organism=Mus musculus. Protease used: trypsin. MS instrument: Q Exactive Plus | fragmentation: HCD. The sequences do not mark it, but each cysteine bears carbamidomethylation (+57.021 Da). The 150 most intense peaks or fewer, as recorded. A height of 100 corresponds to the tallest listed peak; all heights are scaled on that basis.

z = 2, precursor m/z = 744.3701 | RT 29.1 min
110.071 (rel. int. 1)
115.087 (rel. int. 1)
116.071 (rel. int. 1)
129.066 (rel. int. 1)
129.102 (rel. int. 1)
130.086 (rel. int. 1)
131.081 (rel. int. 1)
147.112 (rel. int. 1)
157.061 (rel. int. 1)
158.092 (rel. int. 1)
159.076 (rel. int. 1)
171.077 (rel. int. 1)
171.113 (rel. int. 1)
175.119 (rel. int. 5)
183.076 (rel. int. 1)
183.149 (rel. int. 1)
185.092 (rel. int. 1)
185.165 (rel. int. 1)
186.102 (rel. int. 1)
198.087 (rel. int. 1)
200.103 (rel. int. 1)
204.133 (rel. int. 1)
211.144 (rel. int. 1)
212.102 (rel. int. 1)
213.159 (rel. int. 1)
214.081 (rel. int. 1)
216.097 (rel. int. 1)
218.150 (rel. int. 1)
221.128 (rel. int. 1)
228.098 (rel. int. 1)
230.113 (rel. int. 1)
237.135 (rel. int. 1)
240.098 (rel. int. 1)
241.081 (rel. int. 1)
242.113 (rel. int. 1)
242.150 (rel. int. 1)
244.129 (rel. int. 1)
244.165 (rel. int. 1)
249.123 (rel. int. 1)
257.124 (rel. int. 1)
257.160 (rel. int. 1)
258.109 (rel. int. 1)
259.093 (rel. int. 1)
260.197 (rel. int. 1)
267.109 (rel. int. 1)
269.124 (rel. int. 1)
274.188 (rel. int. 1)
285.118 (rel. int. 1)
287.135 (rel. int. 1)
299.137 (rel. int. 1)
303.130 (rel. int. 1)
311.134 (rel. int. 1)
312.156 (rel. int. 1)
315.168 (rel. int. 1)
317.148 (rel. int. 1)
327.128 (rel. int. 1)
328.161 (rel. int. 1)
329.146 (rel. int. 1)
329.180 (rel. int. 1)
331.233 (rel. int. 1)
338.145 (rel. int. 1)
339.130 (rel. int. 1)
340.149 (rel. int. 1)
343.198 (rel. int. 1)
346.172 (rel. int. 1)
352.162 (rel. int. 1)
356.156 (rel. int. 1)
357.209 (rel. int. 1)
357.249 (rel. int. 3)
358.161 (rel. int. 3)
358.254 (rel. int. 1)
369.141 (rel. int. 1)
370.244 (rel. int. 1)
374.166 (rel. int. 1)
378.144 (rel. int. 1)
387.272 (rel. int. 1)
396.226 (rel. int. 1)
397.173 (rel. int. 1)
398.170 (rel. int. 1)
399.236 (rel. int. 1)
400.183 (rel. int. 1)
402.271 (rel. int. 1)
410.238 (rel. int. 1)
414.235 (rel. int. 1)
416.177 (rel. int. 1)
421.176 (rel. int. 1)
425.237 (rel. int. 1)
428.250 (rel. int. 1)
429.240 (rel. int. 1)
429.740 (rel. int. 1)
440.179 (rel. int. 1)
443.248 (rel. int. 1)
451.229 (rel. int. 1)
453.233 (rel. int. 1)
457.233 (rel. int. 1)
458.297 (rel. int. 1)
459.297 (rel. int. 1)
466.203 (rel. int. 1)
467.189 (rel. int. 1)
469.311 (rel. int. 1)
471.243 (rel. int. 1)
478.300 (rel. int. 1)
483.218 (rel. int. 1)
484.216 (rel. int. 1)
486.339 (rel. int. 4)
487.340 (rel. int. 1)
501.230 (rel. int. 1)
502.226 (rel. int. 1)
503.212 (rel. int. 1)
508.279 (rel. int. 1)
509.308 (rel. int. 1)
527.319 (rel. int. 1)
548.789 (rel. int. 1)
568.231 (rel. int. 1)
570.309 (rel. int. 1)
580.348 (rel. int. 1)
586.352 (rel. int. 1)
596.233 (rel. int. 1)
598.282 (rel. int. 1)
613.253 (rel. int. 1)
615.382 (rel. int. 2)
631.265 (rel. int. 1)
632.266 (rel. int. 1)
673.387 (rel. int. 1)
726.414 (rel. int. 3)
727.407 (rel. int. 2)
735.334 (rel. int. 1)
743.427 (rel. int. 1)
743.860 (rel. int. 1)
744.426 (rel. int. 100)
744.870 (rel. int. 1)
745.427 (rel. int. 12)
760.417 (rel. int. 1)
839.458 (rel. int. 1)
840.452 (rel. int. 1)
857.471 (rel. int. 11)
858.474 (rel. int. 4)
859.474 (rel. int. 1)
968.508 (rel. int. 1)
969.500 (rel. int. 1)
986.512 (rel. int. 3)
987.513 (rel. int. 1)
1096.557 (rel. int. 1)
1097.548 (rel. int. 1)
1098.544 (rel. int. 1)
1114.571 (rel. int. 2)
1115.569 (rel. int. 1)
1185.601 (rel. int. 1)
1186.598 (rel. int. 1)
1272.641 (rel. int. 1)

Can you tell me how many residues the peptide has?
15 residues in total.

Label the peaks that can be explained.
{"129.066": "b2", "129.102": "y1-H2O", "130.086": "y1-NH3", "131.081": "int. SA-CO", "147.112": "y1", "159.076": "int. SA", "183.149": "int. PL-CO", "185.092": "int. PS", "198.087": "b3-H2O", "200.103": "int. AQ", "211.144": "int. PL", "212.102": "int. QT-H2O", "216.097": "b3", "230.113": "int. QT", "240.098": "int. QE-H2O", "258.109": "int. QE", "260.197": "y2", "269.124": "int. SAQ-H2O", "285.118": "b4-H2O", "287.135": "int. SAQ", "303.130": "b4", "311.134": "int. AQE-H2O", "329.146": "int. AQE", "346.172": "a5", "356.156": "b5-H2O", "357.249": "y3", "358.254": "y3 13C", "374.166": "b5", "400.183": "int. PSSQ", "416.177": "int. SAQE", "429.240": "y8^2", "429.740": "y8^2 13C", "458.297": "y4", "459.297": "y4 13C", "501.230": "int. PSSQT", "502.226": "b6", "548.789": "y10-H2O^2", "586.352": "y5", "598.282": "int. PSSQTP", "613.253": "b7-H2O", "631.265": "b7", "632.266": "b7 13C", "673.387": "y6", "760.417": "y7", "839.458": "y8-H2O", "857.471": "y8", "858.474": "y8 13C", "859.474": "y8 13C2", "968.508": "y9-H2O", "986.512": "y9", "987.513": "y9 13C", "1096.557": "y10-H2O", "1097.548": "y10-NH3", "1098.544": "y10-NH3 13C", "1114.571": "y10", "1115.569": "y10 13C", "1185.601": "y11", "1186.598": "y11 13C", "1272.641": "y12"}

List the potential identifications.
AGSSAQEPSSQTPLK
Probability correct: 99%

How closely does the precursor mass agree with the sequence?
m/z calculated: 744.3705. Resulting error: -0.5 ppm.